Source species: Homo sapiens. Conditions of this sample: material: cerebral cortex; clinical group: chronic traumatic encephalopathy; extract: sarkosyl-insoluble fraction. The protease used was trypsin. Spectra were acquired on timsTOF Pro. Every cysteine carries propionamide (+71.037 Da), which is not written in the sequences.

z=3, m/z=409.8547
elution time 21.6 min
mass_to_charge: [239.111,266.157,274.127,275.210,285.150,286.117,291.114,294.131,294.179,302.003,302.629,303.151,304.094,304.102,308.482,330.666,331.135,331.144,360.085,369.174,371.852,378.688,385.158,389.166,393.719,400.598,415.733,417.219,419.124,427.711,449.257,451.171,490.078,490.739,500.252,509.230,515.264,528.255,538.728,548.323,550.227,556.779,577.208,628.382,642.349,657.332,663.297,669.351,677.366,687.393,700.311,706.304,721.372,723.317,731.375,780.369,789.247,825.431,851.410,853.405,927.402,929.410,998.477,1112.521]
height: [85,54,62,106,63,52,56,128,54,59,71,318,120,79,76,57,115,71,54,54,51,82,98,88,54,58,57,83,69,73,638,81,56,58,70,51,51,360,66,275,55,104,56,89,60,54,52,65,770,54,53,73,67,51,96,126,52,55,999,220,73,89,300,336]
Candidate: DGGFCEVCKK - almost certain, 99%
Modified residues: only the fixed ones | Chemical formula: C51H82N14O17S2 | Error: -0.1 ppm | Cleavages seen: 8 of 9 | Protein match: Prosaposin (PSAP, P07602) | Species: Homo sapiens | Measured neutral mass: 1226.542 Da
What each peak is:
266.16: y4-NH3++
275.21: y2
303.15: int. CK
304.09: int. CE
449.26: y3
490.74: y7-H2O++
528.26: y8++
548.32: y4
577.21: int. CEVC
677.37: y5
851.41: y6
998.48: y7
1112.52: y9